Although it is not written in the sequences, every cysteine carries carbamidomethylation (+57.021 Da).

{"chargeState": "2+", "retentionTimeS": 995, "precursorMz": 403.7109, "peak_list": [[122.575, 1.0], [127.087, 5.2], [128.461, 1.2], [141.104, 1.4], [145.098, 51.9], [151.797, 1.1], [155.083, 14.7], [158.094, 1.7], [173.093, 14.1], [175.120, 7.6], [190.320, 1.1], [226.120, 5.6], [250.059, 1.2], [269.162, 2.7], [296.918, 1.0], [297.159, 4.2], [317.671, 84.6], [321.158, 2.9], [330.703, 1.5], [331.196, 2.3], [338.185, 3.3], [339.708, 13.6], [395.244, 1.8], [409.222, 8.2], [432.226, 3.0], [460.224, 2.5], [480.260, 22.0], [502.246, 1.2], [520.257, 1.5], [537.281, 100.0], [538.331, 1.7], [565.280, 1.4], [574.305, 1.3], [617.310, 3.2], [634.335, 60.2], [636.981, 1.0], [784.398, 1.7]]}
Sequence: TAPGAAYR (confidence 0.99)
Formula: C35H55N11O11
Precursor error: -1.2 ppm
Precursor neutral mass: 805.407 Da
Order not fixed by the main ion series: T1-A2
Fragment ions:
ion	m/z
a2	145.098
b2-18	155.083
y1-17	158.094
b2	173.093
y1	175.120
internal APG	226.120
internal APGA	297.159
y6^2	317.671
y2-17	321.158
y2	338.185
y3	409.222
internal PGAAY	460.224
y4	480.260
y5-17	520.257
y5	537.281
y6-17	617.310
y6	634.335

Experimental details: This one is from Trichoplusia ni. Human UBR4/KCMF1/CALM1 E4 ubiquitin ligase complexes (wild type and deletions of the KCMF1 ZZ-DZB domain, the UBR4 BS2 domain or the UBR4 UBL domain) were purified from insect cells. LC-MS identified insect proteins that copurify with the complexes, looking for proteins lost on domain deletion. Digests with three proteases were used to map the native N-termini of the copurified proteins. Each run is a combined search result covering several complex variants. Conditions of this sample: strain: High Five cells; material: purified recombinant human UBR4/KCMF1/CALM1 complex with copurified insect proteins; extract: HisTrap affinity and size-exclusion purification. Proteolysis was carried out with trypsin. Mass spectrometer: Orbitrap Exploris 480. Fragmentation method: HCD.